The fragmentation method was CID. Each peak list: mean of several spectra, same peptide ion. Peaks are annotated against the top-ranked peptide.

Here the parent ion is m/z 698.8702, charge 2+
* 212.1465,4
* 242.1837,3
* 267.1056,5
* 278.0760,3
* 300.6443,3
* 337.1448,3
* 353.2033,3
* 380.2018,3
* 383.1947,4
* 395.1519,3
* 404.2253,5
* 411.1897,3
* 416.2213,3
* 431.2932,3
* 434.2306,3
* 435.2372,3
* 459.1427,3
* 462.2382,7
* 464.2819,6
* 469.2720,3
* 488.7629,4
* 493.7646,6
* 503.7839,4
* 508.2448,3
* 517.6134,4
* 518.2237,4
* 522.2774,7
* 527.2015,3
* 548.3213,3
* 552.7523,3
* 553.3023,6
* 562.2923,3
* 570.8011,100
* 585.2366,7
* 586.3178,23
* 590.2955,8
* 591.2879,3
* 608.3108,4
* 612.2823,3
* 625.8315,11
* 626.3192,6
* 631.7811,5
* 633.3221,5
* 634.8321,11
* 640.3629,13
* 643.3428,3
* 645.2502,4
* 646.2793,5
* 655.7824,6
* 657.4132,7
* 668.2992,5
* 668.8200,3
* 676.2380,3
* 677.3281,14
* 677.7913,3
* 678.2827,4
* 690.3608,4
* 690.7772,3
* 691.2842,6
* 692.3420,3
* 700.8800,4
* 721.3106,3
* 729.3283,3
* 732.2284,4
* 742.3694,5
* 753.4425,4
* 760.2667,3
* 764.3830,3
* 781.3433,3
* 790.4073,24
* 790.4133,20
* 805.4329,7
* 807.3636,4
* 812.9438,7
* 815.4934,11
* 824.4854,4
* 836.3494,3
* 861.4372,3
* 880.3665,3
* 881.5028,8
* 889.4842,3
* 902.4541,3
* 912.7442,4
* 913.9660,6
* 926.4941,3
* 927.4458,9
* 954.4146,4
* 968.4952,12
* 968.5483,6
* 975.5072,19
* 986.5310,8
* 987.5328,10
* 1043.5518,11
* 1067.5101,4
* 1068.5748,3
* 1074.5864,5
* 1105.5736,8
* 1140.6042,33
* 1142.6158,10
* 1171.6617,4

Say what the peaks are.
ion	m/z
y3+ +TQR	404.2253
y4+ +W	590.2955
y5+ +S	677.3281
y6+ +L	790.4133
y7+ +V	889.4842
y8+ +P	986.5310
y8++	493.7646
y9+ +G	1043.5518
y9++	522.2774
y10+ +P	1140.6042
y10++	570.8011
y11++ +Q	634.8321
b5+	411.1897
b6+ +P	508.2448
y10-NH3++	562.2923
y11-H2O++	625.8315
y11-NH3++	626.3192
b4-NH3+	337.1448
b9-NH3+	790.4073
b10-H2O+	975.5072
a5+	383.1947
PGPVL internal	464.2819

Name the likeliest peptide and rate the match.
{"GAQPGPVLSWTQR": "confident"}

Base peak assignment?
For m/z 570.8011, the assignment is y10++: the last 10 residues (PGPVLSWTQR), charge 2+.

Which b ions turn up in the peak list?
b5 and b6.

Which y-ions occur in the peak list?
y3, y4, y5, y6, y7, y8, y9, y10 and y11.

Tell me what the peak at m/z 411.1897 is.
What appears at m/z 411.1897 is b5+, namely the first 5 residues (GAQPG), charge 1+.